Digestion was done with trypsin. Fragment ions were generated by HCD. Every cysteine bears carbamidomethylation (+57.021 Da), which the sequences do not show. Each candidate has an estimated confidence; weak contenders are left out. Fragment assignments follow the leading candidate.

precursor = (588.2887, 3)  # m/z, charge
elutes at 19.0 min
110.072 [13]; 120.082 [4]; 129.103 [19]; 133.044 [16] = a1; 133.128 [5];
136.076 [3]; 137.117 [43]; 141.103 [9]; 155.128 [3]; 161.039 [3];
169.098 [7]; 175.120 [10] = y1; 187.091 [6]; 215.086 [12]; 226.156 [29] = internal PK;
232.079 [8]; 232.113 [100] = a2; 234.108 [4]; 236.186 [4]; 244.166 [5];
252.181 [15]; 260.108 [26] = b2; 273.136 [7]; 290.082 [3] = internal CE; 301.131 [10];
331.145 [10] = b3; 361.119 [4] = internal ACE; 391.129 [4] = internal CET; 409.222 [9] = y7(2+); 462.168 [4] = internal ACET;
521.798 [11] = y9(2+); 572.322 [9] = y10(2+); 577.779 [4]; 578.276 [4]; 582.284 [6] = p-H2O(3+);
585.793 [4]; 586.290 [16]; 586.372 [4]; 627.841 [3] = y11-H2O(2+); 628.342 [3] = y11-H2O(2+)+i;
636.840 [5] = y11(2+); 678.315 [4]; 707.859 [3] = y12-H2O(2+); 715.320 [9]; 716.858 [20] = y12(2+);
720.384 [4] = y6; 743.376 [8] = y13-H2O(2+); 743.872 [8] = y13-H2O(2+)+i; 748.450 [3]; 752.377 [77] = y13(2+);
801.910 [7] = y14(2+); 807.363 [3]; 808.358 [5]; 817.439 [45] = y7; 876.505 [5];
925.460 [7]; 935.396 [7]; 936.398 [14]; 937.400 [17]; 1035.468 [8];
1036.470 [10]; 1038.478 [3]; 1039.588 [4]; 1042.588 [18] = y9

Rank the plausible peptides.
CVACETPKPGTCVKR
Match probability: 99%
Other possibilities: none close